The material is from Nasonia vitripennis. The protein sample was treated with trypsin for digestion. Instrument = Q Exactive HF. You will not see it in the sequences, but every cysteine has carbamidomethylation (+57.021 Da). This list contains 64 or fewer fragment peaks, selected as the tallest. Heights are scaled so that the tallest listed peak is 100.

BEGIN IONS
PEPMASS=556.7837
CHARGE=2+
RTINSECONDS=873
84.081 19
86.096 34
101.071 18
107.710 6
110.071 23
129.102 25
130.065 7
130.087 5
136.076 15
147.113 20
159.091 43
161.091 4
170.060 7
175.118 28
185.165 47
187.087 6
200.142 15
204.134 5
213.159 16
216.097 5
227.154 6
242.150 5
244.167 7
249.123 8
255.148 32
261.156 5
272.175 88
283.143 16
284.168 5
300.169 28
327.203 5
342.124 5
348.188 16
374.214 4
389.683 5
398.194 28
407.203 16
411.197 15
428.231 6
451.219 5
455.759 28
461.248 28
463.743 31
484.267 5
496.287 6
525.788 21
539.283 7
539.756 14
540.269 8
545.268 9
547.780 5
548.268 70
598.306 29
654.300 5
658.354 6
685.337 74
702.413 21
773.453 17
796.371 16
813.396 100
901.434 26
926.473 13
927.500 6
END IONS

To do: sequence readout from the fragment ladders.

The precursor is at m/z 556.7837, its charge is 2+, and its neutral mass is 1111.553 Da.

y series from the C-terminal end, starting value H2O + H+ (19.018):
y1 175.118: +156.100 = R
y3 374.214: +199.096 = maybe A + Q; order not shown
y4 461.248: +87.034 = S
y5 598.306: +137.058 = H
y6 685.337: +87.031 = S
y7 813.396: +128.059 = Q
y8 926.473: +113.077 = L/I
Step from the last y ion to MH+: 186.09 = W

b ladder from the N-terminus, baseline proton = 1.007:
b2 300.169: +299.162 = maybe L/I + W; order not shown
b3 428.231: +128.062 = Q

What the steps support is WLQSHS<gap 199.096>R; they leave the rest open. Leu and Ile weigh the same, so both are written L.

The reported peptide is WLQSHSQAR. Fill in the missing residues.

Gap 199.096 -> QA (199.096)
The whole peptide comes to 1111.552 Da, against 1111.553 measured.

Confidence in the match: 99%
Marked peaks: 86.096 Imm-L/I, 101.071 Imm-Q, 110.071 Imm-H, 159.091 Imm-W, 175.118 y1, 216.097 int QS, 242.150 int LQ, 272.175 a2, 300.169 b2, 374.214 y3, 398.194 y7-H2O²⁺, 407.203 y7²⁺, 411.197 b3-NH3, 428.231 b3, 461.248 y4, 463.743 y8²⁺, 547.780 prec-H2O²⁺, 548.268 prec-NH3²⁺, 598.306 y5, 685.337 y6, 796.371 y7-NH3, 813.396 y7, 926.473 y8
Probable co-eluting peptide: VINEISSSHK [z=2] - 147.113 y1, 213.159 b2, 327.203 b3, 545.268 y5, 658.354 y6, 901.434 y8